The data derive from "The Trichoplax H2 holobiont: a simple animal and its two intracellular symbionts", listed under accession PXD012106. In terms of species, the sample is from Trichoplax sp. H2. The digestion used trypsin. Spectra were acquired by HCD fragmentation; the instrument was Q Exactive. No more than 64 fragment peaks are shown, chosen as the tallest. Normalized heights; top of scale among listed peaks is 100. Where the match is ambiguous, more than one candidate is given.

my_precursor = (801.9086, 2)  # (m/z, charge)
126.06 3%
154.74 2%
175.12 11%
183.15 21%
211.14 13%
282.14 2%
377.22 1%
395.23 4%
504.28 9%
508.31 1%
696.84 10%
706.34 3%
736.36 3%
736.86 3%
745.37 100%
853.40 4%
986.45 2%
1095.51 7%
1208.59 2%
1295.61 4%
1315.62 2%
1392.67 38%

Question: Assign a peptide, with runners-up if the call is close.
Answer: {"IPPSINQFSDTLDR": "99%"}

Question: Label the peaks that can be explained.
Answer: {"745.37": "y13++", "1392.67": "y12", "183.15": "a2", "211.14": "b2", "175.12": "y1", "696.84": "y12++", "504.28": "y4", "1095.51": "y9", "1295.61": "y11", "853.40": "y7", "395.23": "b4", "736.86": "y13-NH3++", "736.36": "y13-H2O++", "706.34": "y6", "1208.59": "y10", "282.14": "internal-PPS", "508.31": "b5", "377.22": "b4-H2O"}

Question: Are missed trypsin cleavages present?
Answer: No.

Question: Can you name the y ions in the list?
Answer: y1, y4, y6, y7, y9, y10, y11, y12 and y13.